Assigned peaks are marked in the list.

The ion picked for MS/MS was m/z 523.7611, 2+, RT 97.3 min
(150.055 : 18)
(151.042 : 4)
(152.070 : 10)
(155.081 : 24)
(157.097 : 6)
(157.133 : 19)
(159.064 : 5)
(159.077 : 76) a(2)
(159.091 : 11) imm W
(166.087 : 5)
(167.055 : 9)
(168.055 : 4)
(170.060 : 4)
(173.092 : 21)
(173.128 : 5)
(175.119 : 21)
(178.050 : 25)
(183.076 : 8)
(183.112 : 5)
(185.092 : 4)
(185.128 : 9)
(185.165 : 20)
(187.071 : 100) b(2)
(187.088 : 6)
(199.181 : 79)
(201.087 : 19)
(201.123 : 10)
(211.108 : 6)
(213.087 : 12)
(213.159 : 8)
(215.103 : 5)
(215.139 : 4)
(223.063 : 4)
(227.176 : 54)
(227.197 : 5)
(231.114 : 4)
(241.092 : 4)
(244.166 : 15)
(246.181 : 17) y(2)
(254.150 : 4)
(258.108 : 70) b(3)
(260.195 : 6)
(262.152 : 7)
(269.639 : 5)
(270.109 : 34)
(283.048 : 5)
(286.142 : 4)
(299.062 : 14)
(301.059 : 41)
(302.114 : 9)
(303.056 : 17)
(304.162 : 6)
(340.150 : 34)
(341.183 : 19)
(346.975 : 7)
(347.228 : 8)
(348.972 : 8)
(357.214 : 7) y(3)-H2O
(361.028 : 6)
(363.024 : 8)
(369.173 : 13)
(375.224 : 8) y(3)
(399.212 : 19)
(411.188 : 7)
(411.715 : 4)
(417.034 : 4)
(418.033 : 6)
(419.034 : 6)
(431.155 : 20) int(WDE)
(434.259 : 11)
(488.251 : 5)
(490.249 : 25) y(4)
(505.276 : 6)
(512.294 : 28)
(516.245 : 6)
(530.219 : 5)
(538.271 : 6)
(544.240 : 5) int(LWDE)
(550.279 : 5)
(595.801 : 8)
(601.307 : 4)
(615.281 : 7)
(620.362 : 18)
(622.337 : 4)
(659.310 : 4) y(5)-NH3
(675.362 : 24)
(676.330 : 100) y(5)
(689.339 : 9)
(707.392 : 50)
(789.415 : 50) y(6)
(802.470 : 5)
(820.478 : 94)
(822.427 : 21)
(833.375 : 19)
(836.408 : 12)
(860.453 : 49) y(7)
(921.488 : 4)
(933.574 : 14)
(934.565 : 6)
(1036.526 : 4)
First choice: DAALWDEVK (99%)
Chemical formula: C47H71N11O16; Theoretical neutral mass: 1045.5080 Da; Bonds covered: 6 of 8; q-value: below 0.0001; From protein: Phosphate import ATP-binding protein PstB (pstB, O67154); Position in protein: 136-144; Protein's organism: Aquifex aeolicus; Observed mass: 1045.508 Da
Further peaks fit a co-eluting peptide: LLLSSVSSLK [z=2] - b(2) 227.176, y(2) 260.195, y(3) 347.228, y(4) 434.259, y(6) 620.362, y(7) 707.392, y(8) 820.478

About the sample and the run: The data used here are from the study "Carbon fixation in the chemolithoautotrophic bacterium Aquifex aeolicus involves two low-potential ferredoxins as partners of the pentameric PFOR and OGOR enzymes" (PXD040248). Species sampled: Aquifex aeolicus. Sample conditions: strain: VF5; material: cells; medium: SME mineral medium with thiosulfate under H2/CO2; time: late exponential phase; extract: total protein extract (5% SDS), S-Trap digestion. Proteolysis: trypsin. How were the spectra acquired? On Q Exactive, using HCD.